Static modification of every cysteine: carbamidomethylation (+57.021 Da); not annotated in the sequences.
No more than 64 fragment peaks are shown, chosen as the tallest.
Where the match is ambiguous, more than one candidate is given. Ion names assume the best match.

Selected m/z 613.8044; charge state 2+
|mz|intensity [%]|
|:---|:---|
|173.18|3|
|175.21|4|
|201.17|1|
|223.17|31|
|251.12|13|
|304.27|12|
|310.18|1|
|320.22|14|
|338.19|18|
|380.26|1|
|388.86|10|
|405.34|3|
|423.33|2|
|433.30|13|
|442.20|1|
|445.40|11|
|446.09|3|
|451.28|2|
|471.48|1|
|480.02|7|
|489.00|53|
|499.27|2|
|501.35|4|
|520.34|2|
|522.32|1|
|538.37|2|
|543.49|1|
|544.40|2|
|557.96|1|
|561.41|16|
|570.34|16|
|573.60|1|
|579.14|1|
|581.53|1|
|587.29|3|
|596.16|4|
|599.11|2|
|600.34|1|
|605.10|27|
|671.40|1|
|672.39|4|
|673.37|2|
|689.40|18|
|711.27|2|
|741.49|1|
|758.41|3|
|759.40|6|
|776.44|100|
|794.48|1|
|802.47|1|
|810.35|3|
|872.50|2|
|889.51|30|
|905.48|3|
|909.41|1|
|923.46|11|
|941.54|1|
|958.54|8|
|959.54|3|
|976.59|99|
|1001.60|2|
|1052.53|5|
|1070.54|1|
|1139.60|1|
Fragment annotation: y1 at 175.21, y2 at 304.27, y4 at 561.41, y5 at 689.40, y6 at 776.44, y6^2+ at 388.86, y7 at 889.51, y7^2+ at 445.40, y8 at 976.59, y8^2+ at 489.00, y9^2+ at 570.34, b2 at 251.12, b3 at 338.19, b5 at 538.37, b7 at 794.48, b8 at 923.46, b9 at 1052.53, y4-NH3 at 544.40, y5-NH3 at 672.39, y6-H2O at 758.41, y6-NH3 at 759.40, y8-H2O at 958.54, b3-H2O at 320.22, b8-H2O at 905.48, a2 at 223.17, a4 at 423.33, y3 or b4-H2O at 433.30, parent-H2O^2+ at 605.10, y5-NH3 isotope at 673.37
Proposed peptide: SYSISQKEER
Match confidence: 0.99
Mods: none
Calculated mass: 1225.5939 Da
Mass error: +0.3 ppm
Observed mass: 1225.594 Da

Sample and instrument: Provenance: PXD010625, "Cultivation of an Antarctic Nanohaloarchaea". The sample: run type: fraction series; organism: Candidatus Nanohaloarchaeum antarcticus with Halorubrum lacusprofundi (enrichment co-culture); material: cells (whole cell protein extract); extract: SDS-PAGE gel slice, in-gel trypsin digest; fraction: gel slice below 52 kDa. Protease: trypsin. Recorded on Orbitrap Fusion Lumos. MS2 resolution: low (0.5 m/z tolerance).